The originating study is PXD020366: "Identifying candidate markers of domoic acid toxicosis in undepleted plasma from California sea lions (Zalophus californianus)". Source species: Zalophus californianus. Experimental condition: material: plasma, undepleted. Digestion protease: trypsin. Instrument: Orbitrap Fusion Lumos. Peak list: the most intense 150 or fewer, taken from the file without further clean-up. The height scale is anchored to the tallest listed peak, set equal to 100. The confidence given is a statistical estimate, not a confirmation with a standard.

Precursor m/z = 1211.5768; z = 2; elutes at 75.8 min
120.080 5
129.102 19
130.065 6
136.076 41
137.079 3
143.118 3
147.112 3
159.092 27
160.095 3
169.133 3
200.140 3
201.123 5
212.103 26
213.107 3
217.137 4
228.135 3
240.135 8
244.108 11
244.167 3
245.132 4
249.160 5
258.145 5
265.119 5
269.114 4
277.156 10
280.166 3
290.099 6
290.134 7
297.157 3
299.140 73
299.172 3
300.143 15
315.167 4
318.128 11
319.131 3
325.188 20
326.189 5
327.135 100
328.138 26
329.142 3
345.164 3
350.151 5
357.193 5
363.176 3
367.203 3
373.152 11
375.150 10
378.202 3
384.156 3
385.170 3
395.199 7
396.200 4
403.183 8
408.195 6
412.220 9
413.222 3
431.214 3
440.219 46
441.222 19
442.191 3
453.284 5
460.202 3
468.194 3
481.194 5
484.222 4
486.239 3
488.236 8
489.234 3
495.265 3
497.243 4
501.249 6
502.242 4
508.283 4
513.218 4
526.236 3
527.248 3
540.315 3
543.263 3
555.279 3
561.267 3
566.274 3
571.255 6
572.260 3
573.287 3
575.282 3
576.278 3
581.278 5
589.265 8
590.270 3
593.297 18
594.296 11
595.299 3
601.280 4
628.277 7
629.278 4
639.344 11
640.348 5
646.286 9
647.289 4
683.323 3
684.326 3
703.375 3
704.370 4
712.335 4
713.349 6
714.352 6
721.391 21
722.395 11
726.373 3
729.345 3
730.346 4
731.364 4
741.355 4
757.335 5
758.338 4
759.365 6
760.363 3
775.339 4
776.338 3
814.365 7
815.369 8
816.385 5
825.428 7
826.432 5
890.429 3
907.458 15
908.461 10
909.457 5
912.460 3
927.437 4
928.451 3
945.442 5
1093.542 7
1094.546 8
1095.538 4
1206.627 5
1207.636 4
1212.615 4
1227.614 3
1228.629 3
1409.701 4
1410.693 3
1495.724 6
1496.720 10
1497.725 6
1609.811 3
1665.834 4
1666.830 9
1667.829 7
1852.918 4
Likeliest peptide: YYLMWGISSDLWGEKPNISY - almost certain
Formula: C115H160N24O32S
Monoisotopic mass: 2421.1351 Da
Precursor error: +1.6 ppm
Share of listed intensity explained: 70%
Precursor neutral mass: 2421.139 Da
Specificity: one end was not made by the enzyme
What each peak is: {"327.135": "b(2)", "299.140": "a(2)", "440.219": "b(3)", "136.076": "immonium Y", "159.092": "immonium W", "212.103": "internal PN", "328.138": "b(2) 13C", "721.391": "y(6)", "325.188": "internal PNI", "441.222": "b(3) 13C", "593.297": "y(5)", "907.458": "y(8)", "300.143": "a(2) 13C", "594.296": "y(5) 13C", "373.152": "internal WGE", "722.395": "y(6) 13C", "318.128": "internal MW", "244.108": "internal WG", "908.461": "y(8) 13C", "277.156": "internal YL", "1496.720": "y(13) 13C", "375.150": "internal MWG", "412.220": "a(3)", "240.135": "internal EK-H2O", "1094.546": "y(9) 13C", "403.183": "internal ISSD", "488.236": "internal LMWG", "1093.542": "y(9)", "290.134": "internal MW-CO", "814.365": "b(6)", "571.255": "b(4)", "290.099": "internal SSD", "1497.725": "y(13) 13C2", "501.249": "internal WGEK", "408.195": "internal YLM", "1495.724": "y(13)", "453.284": "internal KPNI", "249.160": "internal YL-CO", "201.123": "internal IS", "326.189": "internal PNI 13C", "757.335": "b(5)", "258.145": "internal EK", "1206.627": "y(10)", "909.457": "y(8) 13C2", "357.193": "internal WGI", "1207.636": "y(10) 13C", "217.137": "internal LM-CO", "1665.834": "y(15)", "315.167": "internal GEK", "927.437": "b(7)", "758.338": "b(5) 13C", "245.132": "internal LM", "269.114": "y(2)", "704.370": "y(6)-NH3", "595.299": "y(5) 13C2", "329.142": "b(2) 13C2", "431.214": "internal LMW", "137.079": "immonium Y 13C", "200.140": "internal NI-CO", "319.131": "internal MW 13C", "213.107": "internal PN 13C", "890.429": "y(8)-NH3", "703.375": "y(6)-H2O", "543.263": "a(4)", "486.239": "internal LWGE", "228.135": "internal NI", "413.222": "a(3) 13C", "729.345": "a(5)", "572.260": "b(4) 13C", "160.095": "immonium W 13C", "297.157": "internal GEK-H2O", "576.278": "y(5)-NH3", "575.282": "y(5)-H2O"}